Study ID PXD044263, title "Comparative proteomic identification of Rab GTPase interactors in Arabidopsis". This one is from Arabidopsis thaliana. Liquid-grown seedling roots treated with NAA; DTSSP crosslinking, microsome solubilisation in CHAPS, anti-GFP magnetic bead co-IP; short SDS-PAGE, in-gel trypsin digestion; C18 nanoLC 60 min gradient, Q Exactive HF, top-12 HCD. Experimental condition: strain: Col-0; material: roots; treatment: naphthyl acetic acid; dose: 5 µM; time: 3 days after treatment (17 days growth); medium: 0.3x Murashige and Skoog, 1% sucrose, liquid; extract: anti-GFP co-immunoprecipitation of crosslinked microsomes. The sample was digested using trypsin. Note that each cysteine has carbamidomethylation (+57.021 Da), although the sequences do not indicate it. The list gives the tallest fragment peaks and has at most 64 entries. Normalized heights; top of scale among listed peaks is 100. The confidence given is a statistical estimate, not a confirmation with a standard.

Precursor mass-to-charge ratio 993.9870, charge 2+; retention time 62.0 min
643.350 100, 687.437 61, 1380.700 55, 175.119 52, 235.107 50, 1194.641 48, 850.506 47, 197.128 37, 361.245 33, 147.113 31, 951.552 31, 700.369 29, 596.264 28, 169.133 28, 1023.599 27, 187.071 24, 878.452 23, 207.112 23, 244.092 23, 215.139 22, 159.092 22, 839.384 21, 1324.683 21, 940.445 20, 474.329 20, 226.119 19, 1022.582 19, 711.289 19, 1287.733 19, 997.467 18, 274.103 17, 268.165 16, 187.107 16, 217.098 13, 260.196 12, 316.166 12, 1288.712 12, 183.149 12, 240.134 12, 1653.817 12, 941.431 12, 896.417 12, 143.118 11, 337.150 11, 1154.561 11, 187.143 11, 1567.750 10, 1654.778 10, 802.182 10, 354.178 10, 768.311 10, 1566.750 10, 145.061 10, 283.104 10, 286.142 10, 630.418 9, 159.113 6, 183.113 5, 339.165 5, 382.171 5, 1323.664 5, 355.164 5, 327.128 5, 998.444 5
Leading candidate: FSVSGEGEGDATYGK[Formyl]LTLK [90%]
Calculated monoisotopic mass: 1985.9582 Da | Error: +0.6 ppm | Protein match: Green fluorescent protein (GFP, P42212) | Observed mass: 1985.959 Da | Residues whose order the peaks leave open: F1-S2, G5-E6, G9-D10
Annotated peaks:
687.44 → y6
1380.70 → y13
235.11 → b2
1194.64 → y11
850.51 → y7
361.25 → y3
147.11 → y1
951.55 → y8
207.11 → a2
244.09 → GEG internal
474.33 → y4
1022.58 → y9
274.10 → SGE internal
217.10 → b2-H2O
260.20 → y2
316.17 → b3-H2O
1653.82 → y16
1567.75 → y15 isotope
1566.75 → y15
630.42 → y5
1323.66 → y12